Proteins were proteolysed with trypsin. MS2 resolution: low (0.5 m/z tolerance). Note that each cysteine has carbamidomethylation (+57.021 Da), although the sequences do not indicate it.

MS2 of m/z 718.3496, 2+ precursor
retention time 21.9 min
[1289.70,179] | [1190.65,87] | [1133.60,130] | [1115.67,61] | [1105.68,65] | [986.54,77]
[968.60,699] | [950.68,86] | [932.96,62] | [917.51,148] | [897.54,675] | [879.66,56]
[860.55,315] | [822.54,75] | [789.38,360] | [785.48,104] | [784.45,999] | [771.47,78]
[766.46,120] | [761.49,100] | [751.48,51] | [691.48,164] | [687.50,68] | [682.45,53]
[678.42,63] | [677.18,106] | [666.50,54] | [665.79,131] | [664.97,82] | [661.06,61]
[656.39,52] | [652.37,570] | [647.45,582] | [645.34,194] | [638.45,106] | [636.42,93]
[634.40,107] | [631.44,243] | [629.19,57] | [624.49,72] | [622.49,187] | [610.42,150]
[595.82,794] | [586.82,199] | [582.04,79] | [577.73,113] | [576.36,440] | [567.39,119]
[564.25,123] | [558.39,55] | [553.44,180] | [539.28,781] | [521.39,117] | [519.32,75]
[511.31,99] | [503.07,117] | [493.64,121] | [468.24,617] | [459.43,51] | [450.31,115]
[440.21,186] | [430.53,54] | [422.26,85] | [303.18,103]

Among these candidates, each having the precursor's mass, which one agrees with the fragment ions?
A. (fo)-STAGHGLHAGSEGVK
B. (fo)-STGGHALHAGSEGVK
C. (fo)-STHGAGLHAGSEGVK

B

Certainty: 90%
Assignments:
- y5+, 519.32
- y6+ +G, 576.36
- y7+ +A, 647.45
- y8+ +H, 784.45
- y9+ +L, 897.54
- y10+ +A, 968.60
- y11+ +H, 1105.68
- y11++, 553.44
- y12++ +G, 582.04
- y13++ +G, 610.42
- y14++ +T, 661.06
- b5+, 468.24
- b6+ +A, 539.28
- b7+ +L, 652.37
- b8+ +H, 789.38
- b9+ +A, 860.55
- b10+ +G, 917.51
- b10++, 459.43
- b12+ +SE, 1133.60
- b12++, 567.39
- b13+ +G, 1190.65
- b13++, 595.82
- b14+ +V, 1289.70
- b14++, 645.34
- y6-H2O+, 558.39
- y8-H2O+, 766.46
- y9-H2O+, 879.66
- b5-H2O+, 450.31
- b6-H2O+, 521.39
- b7-H2O+, 634.40
- b8-H2O+, 771.47
- b11-H2O+, 986.54
- b12-H2O+, 1115.67
- a5+, 440.21
- a6+, 511.31
- y3+ or a4+, 303.18
- y8+ isotope, 785.48